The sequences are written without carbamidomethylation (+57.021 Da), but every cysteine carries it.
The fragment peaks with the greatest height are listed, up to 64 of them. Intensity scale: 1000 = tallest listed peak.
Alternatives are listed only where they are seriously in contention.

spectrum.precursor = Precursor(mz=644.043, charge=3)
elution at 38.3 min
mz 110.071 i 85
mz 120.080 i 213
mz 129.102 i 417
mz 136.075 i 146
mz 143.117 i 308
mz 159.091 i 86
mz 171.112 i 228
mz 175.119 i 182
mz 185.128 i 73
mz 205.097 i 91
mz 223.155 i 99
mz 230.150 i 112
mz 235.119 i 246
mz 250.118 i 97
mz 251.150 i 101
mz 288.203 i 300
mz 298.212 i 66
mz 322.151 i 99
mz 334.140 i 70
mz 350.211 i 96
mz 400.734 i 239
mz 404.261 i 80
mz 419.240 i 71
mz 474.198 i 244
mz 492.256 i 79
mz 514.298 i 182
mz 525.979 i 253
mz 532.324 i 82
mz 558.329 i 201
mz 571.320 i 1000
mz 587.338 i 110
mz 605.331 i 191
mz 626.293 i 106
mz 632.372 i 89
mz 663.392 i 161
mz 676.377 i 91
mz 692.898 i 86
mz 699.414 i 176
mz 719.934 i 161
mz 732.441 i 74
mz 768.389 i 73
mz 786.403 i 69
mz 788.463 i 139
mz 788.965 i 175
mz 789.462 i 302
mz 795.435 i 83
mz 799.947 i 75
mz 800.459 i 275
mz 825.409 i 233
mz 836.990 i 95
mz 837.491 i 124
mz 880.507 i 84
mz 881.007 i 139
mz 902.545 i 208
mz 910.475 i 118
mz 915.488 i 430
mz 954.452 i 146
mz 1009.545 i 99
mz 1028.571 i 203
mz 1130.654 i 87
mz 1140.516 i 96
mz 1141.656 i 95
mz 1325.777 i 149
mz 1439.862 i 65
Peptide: AVSPHIALLIDTKGPEIR
Confidence: high
Formula: C87H148N24O25; Calculated monoisotopic mass: 1929.1047 Da; Bond coverage: 15 of 17; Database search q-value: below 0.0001; Observed mass: 1929.107 Da; Order not shown by the fragments: A1-V2, P15-E16
Peak labels:
110.071  imm H
143.117  a2
171.112  b2
175.119  y1
185.128  internal-IA
223.155  internal-HI-28
230.150  a3
235.119  internal-PH
251.150  internal-HI
288.203  y2
298.212  internal-IAL
322.151  internal-SPH
350.211  y6^2
400.734  y7^2
419.240  internal-PHIA
492.256  b5
514.298  y4
532.324  internal-PHIAL
558.329  y15^3
571.320  y5
587.338  y16^3
663.392  y12^2
676.377  b7
699.414  y6
719.934  y13^2
788.463  y14^2
788.965  y14^2 M+1
789.462  b8
800.459  y7
836.990  y15^2
837.491  y15^2 M+1
880.507  y16^2
881.007  y16^2 M+1
902.545  b9
915.488  y8
1028.571  y9
1130.654  b11
1141.656  y10
1325.777  y12

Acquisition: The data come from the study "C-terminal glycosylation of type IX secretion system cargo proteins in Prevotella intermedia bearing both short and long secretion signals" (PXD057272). Sample from Prevotella intermedia ATCC 25611 = DSM 20706. Conditions of this sample: strain: ATCC 25611; medium: brain-heart infusion and tryptic soy broth with hemin, vitamin K and cysteine; time: 24 h growth. Peptides were produced with trypsin as the protease. Spectra were acquired on Orbitrap Fusion Lumos.